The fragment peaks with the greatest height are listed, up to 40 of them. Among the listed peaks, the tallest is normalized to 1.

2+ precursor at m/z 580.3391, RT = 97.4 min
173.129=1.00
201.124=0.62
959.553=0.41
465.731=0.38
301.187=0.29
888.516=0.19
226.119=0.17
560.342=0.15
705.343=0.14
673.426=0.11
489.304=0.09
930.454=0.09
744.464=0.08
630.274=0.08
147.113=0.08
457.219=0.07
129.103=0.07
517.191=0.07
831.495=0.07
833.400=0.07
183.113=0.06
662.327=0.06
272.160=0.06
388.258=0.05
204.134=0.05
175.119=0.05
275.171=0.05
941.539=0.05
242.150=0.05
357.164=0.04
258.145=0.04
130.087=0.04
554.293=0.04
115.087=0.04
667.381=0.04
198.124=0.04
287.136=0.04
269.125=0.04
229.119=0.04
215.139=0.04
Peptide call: SIAGSAIATLQK
Confidence: secure, 99%
PTMs: none
Molecular formula: C50H90N14O17
Monoisotopic mass: 1158.6608 Da
Error: +2.4 ppm
Cleavages seen: 10 of 11
Organism: Homo sapiens
Measured neutral mass: 1158.664 Da
Peptide ends: one end was not made by the enzyme
Annotated peaks:
y1-H2O: 129.103
y1-NH3: 130.087
y1: 147.113
a2: 173.129
b2-H2O: 183.113
b2: 201.124
internal-TL: 215.139
internal-LQ: 242.150
y2-NH3: 258.145
b3: 272.160
y2: 275.171
internal-AGSA: 287.136
y3: 388.258
y4: 489.304
y5: 560.342
y6: 673.426
y7: 744.464
y8: 831.495
y9: 888.516
y10-H2O: 941.539
y10: 959.553

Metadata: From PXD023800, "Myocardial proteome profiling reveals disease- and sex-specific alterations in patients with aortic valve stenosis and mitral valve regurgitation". Material from Homo sapiens was analysed. Experimental condition: run type: pooled QC; method: Q Exactive HF-X, label-free data-dependent acquisition, unfractionated. The digest was prepared with trypsin. Fragmentation was done with HCD.